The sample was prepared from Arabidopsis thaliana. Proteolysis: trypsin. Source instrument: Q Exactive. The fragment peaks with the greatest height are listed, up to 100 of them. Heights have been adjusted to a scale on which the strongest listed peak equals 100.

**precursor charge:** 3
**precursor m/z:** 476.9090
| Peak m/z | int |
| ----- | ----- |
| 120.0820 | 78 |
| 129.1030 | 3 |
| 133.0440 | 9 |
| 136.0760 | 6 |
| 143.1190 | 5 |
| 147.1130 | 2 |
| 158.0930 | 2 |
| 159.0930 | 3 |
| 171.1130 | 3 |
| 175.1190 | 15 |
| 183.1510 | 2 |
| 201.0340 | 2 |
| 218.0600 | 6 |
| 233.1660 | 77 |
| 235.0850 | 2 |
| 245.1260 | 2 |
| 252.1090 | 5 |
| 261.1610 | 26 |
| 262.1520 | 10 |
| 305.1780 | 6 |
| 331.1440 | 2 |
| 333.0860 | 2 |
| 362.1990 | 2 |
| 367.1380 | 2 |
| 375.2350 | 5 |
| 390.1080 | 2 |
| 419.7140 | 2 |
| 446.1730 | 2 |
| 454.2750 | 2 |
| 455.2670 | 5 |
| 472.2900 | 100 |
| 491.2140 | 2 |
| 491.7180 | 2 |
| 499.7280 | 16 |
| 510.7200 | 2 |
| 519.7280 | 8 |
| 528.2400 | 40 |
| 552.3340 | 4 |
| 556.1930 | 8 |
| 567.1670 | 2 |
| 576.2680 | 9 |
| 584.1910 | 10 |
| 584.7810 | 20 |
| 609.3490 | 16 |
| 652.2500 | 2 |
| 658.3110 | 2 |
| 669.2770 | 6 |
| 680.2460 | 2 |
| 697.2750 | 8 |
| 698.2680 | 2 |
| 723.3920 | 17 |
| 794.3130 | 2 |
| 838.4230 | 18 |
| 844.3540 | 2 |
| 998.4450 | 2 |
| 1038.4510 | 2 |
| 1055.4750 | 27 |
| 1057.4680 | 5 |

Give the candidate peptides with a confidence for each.
1. IFLGC[Carbamidomethyl]DNHPLSR: 0.99

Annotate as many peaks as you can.
imm F (120.0820) | imm C(cam) (133.0440) | internal-LG-CO (143.1190) | y1-NH3 (158.0930) | internal-LG (171.1130) | y1 (175.1190) | internal-GC[Carbamidomethyl] (218.0600) | a2 (233.1660) | y2-NH3 (245.1260) | internal-NH (252.1090) | b2 (261.1610) | y2 (262.1520) | y5^2 (305.1780) | internal-LGC[Carbamidomethyl] (331.1440) | internal-GC[Carbamidomethyl]D (333.0860) | y6^2 (362.1990) | internal-DNH (367.1380) | y3 (375.2350) | internal-C[Carbamidomethyl]DN (390.1080) | y7^2 (419.7140) | internal-LGC[Carbamidomethyl]D (446.1730) | y4-H2O (454.2750) | y4-NH3 (455.2670) | y4 (472.2900) | y8-NH3^2 (491.2140) | y8-NH3^2 isotope (491.7180) | y8^2 (499.7280) | y9-NH3^2 (519.7280) | y9^2 (528.2400) | y10-NH3^2 (576.2680) | y10^2 (584.7810) | y5 (609.3490) | y11^2 (658.3110) | y6 (723.3920) | y7 (838.4230) | y8 (998.4450) | y9-NH3 (1038.4510) | y9 (1055.4750)

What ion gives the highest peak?
m/z 472.2900 is due to y4, that is, the last 4 residues (PLSR), charge 1+.

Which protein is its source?
(thale cress) hypothetical protein (AT9943_LOCUS8909, A0A7G2EFF7), residues 283 to 294; the same sequence is also encoded elsewhere (other genes: 7).